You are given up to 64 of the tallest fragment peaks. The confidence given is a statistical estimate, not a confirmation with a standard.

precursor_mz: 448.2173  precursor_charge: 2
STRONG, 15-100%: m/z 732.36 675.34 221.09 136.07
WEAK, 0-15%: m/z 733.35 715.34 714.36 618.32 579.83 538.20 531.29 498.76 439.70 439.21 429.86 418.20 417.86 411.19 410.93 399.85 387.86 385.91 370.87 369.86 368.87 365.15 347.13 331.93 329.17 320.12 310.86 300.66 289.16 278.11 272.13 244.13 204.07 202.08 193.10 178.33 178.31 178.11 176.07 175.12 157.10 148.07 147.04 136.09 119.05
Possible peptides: {"YGGSLENR": "good, 85%", "YGGSIENR": "speculative, 10%"}
The sequence fits with Ile and with Leu.
Modified residues: none
Elemental formula: C37H58N12O14
Theoretical neutral mass: 894.4195 Da
Precursor error: +0.6 ppm
Bonds covered: 7 of 7
Measured neutral mass: 894.420 Da
Order taken from the database: none
Ions assigned (best match): 175.12 [y1], 289.16 [y2], 418.20 [y3], 531.29 [y4], 618.32 [y5], 675.34 [y6], 732.36 [y7], 221.09 [b2], 278.11 [b3], 365.15 [b4], 272.13 [y2-NH3], 300.66 [y5-H2O^2], 329.17 [y6-H2O^2], 714.36 [y7-H2O], 715.34 [y7-NH3], 347.13 [b4-H2O], 193.10 [a2], 439.21 [parent-H2O^2], 439.70 [parent-NH3^2], 202.08 [internal GGS], 136.07 [imm(Y)]

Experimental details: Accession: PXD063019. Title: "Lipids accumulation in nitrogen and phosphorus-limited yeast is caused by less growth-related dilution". Species in the dataset: Yarrowia lipolytica and Rhodotorula toruloides. The sample: strain: IFO0880; material: cells; method: label-free data-dependent acquisition, Orbitrap Fusion Lumos. Digestion of the proteins employed trypsin. The method of fragmentation was HCD.